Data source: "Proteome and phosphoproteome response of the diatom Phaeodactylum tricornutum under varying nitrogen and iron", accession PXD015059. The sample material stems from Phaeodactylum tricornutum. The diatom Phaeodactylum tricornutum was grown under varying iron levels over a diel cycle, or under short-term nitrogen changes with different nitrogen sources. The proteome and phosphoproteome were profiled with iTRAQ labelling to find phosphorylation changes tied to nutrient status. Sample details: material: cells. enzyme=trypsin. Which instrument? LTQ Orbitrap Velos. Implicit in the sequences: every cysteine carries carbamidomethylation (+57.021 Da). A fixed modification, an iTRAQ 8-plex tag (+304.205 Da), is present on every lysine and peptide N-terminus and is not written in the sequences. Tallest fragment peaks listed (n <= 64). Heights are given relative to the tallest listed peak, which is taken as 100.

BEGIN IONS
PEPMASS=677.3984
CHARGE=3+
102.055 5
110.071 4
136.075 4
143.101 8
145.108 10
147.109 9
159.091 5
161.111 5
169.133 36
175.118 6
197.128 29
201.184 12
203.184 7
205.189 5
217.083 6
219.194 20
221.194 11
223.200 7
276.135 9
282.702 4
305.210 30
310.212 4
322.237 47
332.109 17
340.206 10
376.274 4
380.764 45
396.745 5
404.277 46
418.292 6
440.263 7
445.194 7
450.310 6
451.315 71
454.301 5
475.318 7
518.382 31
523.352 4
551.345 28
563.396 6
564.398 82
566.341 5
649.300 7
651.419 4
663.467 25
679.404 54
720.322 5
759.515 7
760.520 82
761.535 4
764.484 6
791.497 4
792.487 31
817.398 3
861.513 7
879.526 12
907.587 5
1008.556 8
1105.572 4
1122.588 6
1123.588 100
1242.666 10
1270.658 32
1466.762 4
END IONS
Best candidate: VFQLSEDFPVIK (0.99)
Molecular formula: C82[13C]14H152N20[15N]2O25; Monoisotopic mass: 2029.1709 Da; Matched intensity: 72%; Bonds covered: 11 of 11; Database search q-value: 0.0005; Source protein: WD repeat-containing protein 75 second beta-propeller domain-containing protein (PHATR_46884, B5Y431); Position in protein: 165-176; Order taken from the database: none
Assignments: 1123.588 b7, 760.520 y4, 564.398 y2, 451.315 y1, 679.404 b3, 404.277 b1, 380.764 y4 2+, 169.133 int. PV-CO, 1270.658 b8, 792.487 b4, 305.210 tag ion, 197.128 int. PV, 551.345 b2, 663.467 y3, 332.109 int. SED, 879.526 b5, 1242.666 a8, 276.135 int. FQ, 1008.556 b6, 861.513 b5-H2O, 907.587 y5, 102.055 imm E, 454.301 y5 2+, 651.419 a3, 1105.572 b7-H2O, 1466.762 b10, 282.702 y2 2+, 310.212 int. PVI, 523.352 a2